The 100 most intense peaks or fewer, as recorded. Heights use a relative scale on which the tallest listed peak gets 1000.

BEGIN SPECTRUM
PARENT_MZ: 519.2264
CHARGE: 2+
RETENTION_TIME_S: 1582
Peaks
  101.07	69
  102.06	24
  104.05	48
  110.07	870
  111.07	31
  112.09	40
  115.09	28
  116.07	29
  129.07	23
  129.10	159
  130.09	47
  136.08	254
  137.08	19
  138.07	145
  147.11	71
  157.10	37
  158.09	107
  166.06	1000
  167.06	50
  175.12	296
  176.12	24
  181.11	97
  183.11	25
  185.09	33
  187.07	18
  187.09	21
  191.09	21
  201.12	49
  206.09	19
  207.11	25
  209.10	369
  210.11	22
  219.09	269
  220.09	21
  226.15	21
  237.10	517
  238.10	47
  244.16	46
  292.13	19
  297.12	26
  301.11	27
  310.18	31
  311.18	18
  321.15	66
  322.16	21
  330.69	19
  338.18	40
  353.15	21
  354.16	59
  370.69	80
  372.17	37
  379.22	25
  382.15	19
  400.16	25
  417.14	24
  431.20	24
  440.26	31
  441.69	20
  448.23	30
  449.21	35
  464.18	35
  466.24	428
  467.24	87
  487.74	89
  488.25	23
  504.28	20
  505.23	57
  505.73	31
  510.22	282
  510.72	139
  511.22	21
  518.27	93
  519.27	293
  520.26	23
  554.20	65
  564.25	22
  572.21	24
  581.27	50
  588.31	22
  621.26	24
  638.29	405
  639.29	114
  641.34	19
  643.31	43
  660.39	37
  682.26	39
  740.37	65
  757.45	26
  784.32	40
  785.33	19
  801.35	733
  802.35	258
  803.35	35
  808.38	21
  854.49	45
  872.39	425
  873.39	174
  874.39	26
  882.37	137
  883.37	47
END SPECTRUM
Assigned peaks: y1 = 175.12, y2 = 338.18, y3 = 466.24, y4 = 581.27, y5 = 638.29, y6 = 801.35, y7 = 872.39, b1 = 166.06, b2 = 237.10, b3 = 400.16, b5 = 572.21, y1-NH3 = 158.09, y2-NH3 = 321.15, y3-H2O = 448.23, y3-NH3 = 449.21, y4-NH3 = 564.25, y5-NH3 = 621.26, y6-NH3 = 784.32, b2-H2O = 219.09, b3-H2O = 382.15, b5-H2O = 554.20, b6-H2O = 682.26, a1 = 138.07, a2 = 209.10, a3 = 372.17, p-H2O^2+ = 510.22, int(QY) = 292.13, int(GDQ) = 301.11, int(YGDQ) = 464.18, Q immonium = 101.07, H immonium = 110.07, R-NH3 immonium = 112.09, Y immonium = 136.08, H immonium isotope = 111.07, Y immonium isotope = 137.08, b1 isotope = 167.06, y1 isotope = 176.12, a2 isotope = 210.11, b2-H2O isotope = 220.09, b2 isotope = 238.10, y3 isotope = 467.24, p-H2O^2+ isotope = 510.72, p-H2O^2+ 2nd isotope = 511.22, y5 isotope = 639.29, y6-NH3 isotope = 785.33, y6 isotope = 802.35, y6 2nd isotope = 803.35, y7 isotope = 873.39, y7 2nd isotope = 874.39
Peptide matches: {"(+27.99)-HAYGDQYR": 0.90}
Chemical formula: C45H60N14O15
Calculated monoisotopic mass: 1036.4363 Da
Explained intensity: 77%
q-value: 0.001
Protein: Isocitrate dehydrogenase [NADP] cytoplasmic (IDH1, O75874)
Residues: 133-140
Taxon: Homo sapiens
Stretches of unproven order: none

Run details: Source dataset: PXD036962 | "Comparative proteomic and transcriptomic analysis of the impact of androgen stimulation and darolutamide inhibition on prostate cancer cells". The sample was prepared from Homo sapiens. Sample conditions: strain: VCaP; material: prostate cancer cell line. The protease here was trypsin. Instrument: Q Exactive Plus, HCD.